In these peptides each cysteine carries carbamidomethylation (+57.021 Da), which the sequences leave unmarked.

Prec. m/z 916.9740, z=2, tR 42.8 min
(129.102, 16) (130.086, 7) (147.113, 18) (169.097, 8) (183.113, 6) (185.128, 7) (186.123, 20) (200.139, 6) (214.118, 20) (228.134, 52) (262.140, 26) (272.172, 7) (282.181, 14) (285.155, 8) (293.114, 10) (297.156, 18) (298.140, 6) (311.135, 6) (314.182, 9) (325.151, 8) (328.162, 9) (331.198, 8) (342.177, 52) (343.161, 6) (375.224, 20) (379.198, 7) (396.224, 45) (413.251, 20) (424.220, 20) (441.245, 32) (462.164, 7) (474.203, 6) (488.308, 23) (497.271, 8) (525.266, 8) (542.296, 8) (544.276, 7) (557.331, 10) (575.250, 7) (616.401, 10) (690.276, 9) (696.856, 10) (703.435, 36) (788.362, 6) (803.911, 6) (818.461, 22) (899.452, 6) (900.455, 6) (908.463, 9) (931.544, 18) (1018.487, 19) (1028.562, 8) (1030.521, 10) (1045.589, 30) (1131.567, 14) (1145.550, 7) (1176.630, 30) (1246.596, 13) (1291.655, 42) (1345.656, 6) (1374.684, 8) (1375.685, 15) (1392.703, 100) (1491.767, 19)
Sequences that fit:
  GGLNVTDMNLDSKLLDK | 0.99
Calculated monoisotopic mass: 1831.9350 Da
Share of listed intensity explained: 73%
Bond coverage: 14 of 16
Protein: Uncharacterized protein (CTM62_04450, A0A2D3M3Q3)
Location: 31-47
Observed mass: 1831.933 Da
Ions assigned: {"y1-H2O": 129.10, "y1-NH3": 130.09, "y1": 147.11, "internal-NV-CO": 186.12, "a3": 200.14, "internal-NV": 214.12, "b3": 228.13, "y2": 262.14, "internal-GLN": 285.16, "a4": 314.18, "b4-NH3": 325.15, "b4": 342.18, "internal-NLD": 343.16, "y3": 375.22, "a5": 413.25, "b5-NH3": 424.22, "b5": 441.25, "internal-TDMN": 462.16, "internal-DMNL": 474.20, "y4": 488.31, "b6-NH3": 525.27, "b6": 542.30, "y5": 616.40, "y12^2+": 696.86, "y6": 703.44, "b8": 788.36, "y7": 818.46, "parent-NH3^2+": 908.46, "y8": 931.54, "y9-NH3": 1028.56, "y9": 1045.59, "y10": 1176.63, "y11": 1291.66, "y12-H2O": 1374.68, "y12-NH3": 1375.69, "y12": 1392.70, "y13": 1491.77}

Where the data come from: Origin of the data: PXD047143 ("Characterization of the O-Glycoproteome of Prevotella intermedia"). organism=Prevotella intermedia ATCC 25611 = DSM 20706. Sample details: strain: ATCC 25611. Proteolytic enzyme: trypsin. Spectra from Orbitrap Fusion Lumos.